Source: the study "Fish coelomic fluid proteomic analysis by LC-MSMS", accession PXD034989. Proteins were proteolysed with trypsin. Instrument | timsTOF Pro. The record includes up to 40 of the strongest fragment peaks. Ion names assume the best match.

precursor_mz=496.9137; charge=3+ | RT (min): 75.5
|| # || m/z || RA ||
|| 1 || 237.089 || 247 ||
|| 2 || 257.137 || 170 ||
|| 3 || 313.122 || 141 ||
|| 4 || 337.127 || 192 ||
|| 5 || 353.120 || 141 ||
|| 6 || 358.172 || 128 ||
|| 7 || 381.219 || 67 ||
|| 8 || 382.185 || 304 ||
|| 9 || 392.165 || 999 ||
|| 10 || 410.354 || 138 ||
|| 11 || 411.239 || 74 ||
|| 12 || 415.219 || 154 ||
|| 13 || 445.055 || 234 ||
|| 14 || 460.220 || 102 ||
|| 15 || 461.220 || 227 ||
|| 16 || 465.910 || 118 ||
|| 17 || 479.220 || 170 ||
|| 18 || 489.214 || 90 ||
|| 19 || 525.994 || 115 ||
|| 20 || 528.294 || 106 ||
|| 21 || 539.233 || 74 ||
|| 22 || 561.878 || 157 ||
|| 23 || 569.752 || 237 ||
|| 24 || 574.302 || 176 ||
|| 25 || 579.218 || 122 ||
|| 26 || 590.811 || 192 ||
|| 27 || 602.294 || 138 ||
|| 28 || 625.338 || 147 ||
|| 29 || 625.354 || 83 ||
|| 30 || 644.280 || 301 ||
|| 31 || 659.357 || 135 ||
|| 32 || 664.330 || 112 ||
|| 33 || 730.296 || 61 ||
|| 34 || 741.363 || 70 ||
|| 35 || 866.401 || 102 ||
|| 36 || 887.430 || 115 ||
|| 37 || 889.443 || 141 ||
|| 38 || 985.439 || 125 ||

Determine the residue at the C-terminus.
The residue is lysine (K).

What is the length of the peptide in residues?
The peptide is 12 residues long.

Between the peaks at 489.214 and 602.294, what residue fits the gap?
A difference of 113.080 is observed; it matches leucine or isoleucine (L/I), residue mass 113.084.

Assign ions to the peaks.
  381.219 y3
  528.294 y4
  625.338 y5
  887.430 y7
  392.165 b3
  489.214 b4
  602.294 b5
  461.220 a4
  574.302 a5
  382.185 internal PFH

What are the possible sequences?
YPMPIFDPFHPK (98%)

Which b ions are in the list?
b3, b4 and b5.

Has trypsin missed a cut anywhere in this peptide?
It has none.

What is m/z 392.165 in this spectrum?
m/z: 392.165 | Ion: b3 | Description: the first 3 residues (YPM), charge 1+

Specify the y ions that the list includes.
y3, y4, y5 and y7.